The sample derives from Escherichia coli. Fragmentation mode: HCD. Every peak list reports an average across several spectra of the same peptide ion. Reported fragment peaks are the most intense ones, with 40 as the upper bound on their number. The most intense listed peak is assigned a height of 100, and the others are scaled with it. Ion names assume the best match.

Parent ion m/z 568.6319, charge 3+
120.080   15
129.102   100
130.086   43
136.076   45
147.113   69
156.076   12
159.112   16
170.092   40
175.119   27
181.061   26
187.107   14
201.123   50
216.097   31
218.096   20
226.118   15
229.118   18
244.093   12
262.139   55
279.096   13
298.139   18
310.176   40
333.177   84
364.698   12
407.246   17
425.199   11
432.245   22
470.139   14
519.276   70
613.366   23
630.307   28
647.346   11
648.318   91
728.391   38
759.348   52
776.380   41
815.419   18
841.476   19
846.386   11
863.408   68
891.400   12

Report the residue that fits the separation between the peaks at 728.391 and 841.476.
The separation is 113.085, consistent with leucine or isoleucine (L/I) at residue mass 113.084.

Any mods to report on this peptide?
Yes. Mods: carboxymethylation on K2.

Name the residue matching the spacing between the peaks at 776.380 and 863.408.
That is a gap of 87.028, so it matches serine (S) (residue mass 87.032).

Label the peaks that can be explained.
147.113 y1 +K; 262.139 y2 +D; 333.177 y3 +A; 432.245 y4 +V; 519.276 y5 +S; 648.318 y6 +E; 776.380 y7 +Q; 863.408 y8 +S; 728.391 b6; 364.698 b6++; 841.476 b7 +L; 129.102 y1-H2O; 130.086 y1-NH3; 630.307 y6-H2O; 759.348 y7-NH3; 846.386 y8-NH3; 159.112 SV-CO internal; 187.107 SV internal; 201.123 LS internal; 216.097 SQ internal; 244.093 NE internal

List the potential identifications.
KK[Carboxymethyl]NELGLSQESVADK, 99%

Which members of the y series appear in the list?
y1, y2, y3, y4, y5, y6, y7 and y8.

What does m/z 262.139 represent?
m/z 262.139 is labelled y2, which refers to the last 2 residues (DK), charge 1+.